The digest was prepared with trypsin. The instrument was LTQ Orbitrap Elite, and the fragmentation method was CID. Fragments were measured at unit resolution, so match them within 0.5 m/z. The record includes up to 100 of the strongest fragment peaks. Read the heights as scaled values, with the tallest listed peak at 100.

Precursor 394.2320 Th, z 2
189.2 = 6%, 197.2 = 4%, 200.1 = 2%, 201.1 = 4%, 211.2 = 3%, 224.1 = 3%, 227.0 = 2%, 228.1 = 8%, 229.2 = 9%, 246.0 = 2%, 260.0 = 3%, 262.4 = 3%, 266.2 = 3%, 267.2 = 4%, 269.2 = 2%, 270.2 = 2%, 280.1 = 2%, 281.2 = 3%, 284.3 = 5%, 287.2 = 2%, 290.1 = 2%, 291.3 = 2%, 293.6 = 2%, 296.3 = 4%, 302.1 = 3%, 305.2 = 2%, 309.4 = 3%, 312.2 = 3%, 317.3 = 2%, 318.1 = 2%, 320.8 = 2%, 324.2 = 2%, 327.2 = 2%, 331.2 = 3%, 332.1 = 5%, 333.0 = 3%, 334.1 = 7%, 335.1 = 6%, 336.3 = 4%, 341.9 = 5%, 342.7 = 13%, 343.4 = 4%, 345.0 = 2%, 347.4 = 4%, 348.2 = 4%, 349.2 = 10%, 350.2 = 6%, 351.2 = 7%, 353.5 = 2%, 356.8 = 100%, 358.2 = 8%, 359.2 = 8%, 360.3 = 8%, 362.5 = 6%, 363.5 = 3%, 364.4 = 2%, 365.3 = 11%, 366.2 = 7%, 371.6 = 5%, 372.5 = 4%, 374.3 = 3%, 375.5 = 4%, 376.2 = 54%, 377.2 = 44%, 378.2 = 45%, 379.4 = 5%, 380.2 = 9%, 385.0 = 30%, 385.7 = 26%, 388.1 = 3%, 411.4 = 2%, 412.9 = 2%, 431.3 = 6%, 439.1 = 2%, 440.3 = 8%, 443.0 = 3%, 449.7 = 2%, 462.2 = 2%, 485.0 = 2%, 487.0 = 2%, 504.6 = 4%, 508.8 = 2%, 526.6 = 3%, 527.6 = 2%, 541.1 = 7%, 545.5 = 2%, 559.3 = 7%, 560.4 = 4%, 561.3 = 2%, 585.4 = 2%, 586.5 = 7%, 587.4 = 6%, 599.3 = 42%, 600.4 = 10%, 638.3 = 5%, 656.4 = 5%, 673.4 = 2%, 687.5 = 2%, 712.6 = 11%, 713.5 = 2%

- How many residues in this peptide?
  Its length is 7 residues.

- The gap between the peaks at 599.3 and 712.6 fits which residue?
  The spacing of 113.3 matches leucine or isoleucine (L/I), whose residue mass is 113.1.

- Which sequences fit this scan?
  KVEELLG (fairly high)

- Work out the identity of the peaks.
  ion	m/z
y2	189.2
b2-NH3	211.2
b2	228.1
y3	302.1
b6^2	356.8
b5	599.3
b5 isotope	600.4
b6	712.6
b6 isotope	713.5

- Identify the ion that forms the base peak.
  It is b6^2 at m/z 356.8: the first 6 residues (KVEELL), charge 2+.